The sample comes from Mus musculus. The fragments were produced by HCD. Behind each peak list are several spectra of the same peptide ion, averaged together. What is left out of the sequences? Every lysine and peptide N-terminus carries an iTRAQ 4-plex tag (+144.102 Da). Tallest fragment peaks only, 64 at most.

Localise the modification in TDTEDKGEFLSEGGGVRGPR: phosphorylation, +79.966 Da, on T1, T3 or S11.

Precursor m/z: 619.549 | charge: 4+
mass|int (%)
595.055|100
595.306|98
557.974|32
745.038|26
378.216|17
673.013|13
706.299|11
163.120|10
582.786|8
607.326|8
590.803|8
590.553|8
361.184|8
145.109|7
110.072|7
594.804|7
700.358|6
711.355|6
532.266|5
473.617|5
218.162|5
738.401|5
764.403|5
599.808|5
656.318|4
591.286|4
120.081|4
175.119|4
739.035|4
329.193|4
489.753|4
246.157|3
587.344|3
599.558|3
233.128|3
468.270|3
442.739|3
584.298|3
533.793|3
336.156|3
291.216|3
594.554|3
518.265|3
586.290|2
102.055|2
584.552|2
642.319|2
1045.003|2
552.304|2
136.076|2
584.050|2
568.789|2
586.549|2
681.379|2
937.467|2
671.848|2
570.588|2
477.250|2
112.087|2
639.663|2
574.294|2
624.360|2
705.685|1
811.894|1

The site is S11, that is, TDTEDKGEFLS(+79.97)EGGGVRGPR. Putting the modification on S11 matches b8++ at 582.786, b9++ at 656.318 and b5 at 706.299; putting it on T3 does not. The site that agrees with b2 at 361.184, b8++ at 582.786 and b5 at 706.299 is S11 and not T1.

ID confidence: 0.99
What each peak is: y1 (175.12); y3 (329.19); y8++ (378.22); y9++ (442.74); b1 (246.16); b2 (361.18); b5 (706.30); b6++ (489.75); b7++ (518.27); b8++ (582.79); b9++ (656.32); y4-NH3 (468.27); y6-NH3 (624.36); y7-NH3 (681.38); y8-NH3 (738.40); y10-H3PO4++ (477.25); y11-H3PO4++ (533.79); y12-H3PO4++ (607.33); y13-H3PO4++ (671.85); y14-H3PO4++ (700.36); b12-H3PO4++ (811.89); a1 (218.16); p-H3PO4++++ (595.06); int(EDKG) (574.29); imm(E) (102.06); imm(R-NH3) (112.09); imm(F) (120.08); cleaved tag (145.11); p-H3PO4++++ isotope (595.31)